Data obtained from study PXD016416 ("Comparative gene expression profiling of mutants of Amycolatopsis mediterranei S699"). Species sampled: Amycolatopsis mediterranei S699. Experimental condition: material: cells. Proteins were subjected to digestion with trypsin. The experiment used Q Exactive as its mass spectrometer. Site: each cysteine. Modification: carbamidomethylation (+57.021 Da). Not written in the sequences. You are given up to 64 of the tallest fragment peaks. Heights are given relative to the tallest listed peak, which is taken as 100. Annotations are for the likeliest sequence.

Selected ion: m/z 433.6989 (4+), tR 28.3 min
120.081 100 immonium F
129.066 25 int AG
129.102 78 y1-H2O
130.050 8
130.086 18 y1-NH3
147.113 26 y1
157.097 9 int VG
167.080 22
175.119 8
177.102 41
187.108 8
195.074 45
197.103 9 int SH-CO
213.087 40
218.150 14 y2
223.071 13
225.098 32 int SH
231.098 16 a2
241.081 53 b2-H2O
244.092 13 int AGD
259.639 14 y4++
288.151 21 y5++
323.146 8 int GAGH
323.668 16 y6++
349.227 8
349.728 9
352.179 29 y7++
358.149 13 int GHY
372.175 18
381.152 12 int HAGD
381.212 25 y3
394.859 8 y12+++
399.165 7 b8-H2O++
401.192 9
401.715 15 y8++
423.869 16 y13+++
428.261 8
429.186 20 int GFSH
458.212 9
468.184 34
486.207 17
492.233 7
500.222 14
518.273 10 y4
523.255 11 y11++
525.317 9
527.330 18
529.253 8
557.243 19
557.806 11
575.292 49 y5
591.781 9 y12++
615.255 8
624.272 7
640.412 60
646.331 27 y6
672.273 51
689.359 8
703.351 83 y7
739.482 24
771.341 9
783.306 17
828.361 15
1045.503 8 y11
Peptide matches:
- EEGFSHAGDVGAGHYAK: 99%
Modified residues: none | Monoisotopic mass: 1730.7649 Da | Precursor mass error: +0.9 ppm | Explained intensity: 58% | Bonds covered: 11 of 16 | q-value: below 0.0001 | Source protein: 6-phosphogluconate dehydrogenase-like protein (RAM_00015, A0A9R0NQ06) | Location: 150-166 | Species: Amycolatopsis mediterranei | Measured neutral mass: 1730.766 Da
Another precursor seems to contribute: KVIVVPGR [z=2] - y1 175.119, y4 428.261, y5 527.330, y6 640.412, y7 739.482